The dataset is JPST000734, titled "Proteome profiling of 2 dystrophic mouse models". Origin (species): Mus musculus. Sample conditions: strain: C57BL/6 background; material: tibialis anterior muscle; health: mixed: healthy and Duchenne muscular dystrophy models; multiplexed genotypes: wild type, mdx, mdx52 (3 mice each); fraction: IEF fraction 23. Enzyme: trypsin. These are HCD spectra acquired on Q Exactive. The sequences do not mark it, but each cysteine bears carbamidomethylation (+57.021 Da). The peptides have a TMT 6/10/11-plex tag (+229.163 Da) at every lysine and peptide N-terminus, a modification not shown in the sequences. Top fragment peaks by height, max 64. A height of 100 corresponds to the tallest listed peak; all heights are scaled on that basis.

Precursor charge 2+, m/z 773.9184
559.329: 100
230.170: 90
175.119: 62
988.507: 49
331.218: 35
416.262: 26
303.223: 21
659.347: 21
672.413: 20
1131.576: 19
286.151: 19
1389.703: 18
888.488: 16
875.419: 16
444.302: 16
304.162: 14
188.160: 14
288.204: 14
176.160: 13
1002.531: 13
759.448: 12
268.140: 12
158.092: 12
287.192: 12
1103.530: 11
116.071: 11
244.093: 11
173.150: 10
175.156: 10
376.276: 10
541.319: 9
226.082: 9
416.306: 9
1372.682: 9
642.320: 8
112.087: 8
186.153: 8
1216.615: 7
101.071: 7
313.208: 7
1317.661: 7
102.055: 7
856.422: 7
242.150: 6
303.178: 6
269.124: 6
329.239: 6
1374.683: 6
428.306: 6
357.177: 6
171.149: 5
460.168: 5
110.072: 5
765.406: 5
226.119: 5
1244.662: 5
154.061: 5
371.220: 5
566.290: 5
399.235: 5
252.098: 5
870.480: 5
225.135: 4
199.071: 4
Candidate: TLDISENEIQR - confident
Modifications: only the fixed ones; Calculated mass: 1545.8201 Da; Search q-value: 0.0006; Source protein: E3 ubiquitin-protein ligase LRSAM1 (Lrsam1, Q80ZI6); Taxon: Mus musculus; Precursor neutral mass: 1545.822 Da; Order not shown by the fragments: none
Interpreted peaks: 101.071 imm(Q), 102.055 imm(E), 112.087 imm(R-NH3), 158.092 y1-NH3, 175.119 y1, 226.082 internal EN-H2O, 230.170 cleaved tag, 242.150 internal IQ, 244.093 internal EN, 286.151 y2-NH3, 303.178 y2, 303.223 a1, 331.218 b1, 357.177 internal NEI, 399.235 y3-NH3, 416.262 y3, 416.306 a2, 444.302 b2, 460.168 internal SENE, 541.319 b3-H2O, 559.329 b3, 642.320 y5-NH3, 659.347 y5, 672.413 b4, 759.448 b5, 765.406 precursor-NH3++, 870.480 b6-H2O, 875.419 y7, 888.488 b6, 988.507 y8, 1002.531 b7, 1103.530 y9, 1131.576 b8, 1216.615 y10, 1244.662 b9